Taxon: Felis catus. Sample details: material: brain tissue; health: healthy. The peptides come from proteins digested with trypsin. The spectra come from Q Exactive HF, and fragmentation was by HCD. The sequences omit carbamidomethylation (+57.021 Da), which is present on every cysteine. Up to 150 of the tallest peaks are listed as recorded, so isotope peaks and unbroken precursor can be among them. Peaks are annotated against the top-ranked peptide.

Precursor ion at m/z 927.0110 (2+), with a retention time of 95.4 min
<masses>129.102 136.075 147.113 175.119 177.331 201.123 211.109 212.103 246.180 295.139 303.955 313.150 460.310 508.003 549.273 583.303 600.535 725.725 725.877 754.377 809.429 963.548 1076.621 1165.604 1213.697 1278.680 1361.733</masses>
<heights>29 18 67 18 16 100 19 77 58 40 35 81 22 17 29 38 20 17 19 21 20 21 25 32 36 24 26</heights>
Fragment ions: y1 +K (147.113), y2 +V (246.180), y4 +IT (460.310), y8 (963.548), y9 +L (1076.621), y10 +H (1213.697), b10 (1165.604), b10++ (583.303), b11 +L (1278.680), y1-H2O (129.102), b2-H2O (211.109), a2 (201.123), int(PN) (212.103), int(PNT-H2O) (295.139), int(PNT) (313.150), int(PNTVH) (549.273)
Leading candidate: EVPNTVHLFQLDITVK - very high, 99%
PTMs: none | Formula: C85H137N21O25 | Precursor mass error: -1.1 ppm | Intensity explained: 75% | Cleavages seen: 8 of 15 | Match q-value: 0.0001 | From protein: NADH dehydrogenase [ubiquinone] 1 alpha subcomplex subunit 6 (NDUFA6, A0ABI7ZHZ0) | Position in protein: 42-57 | Residues whose order the peaks leave open: E1-V6, F9-Q10, I13-T14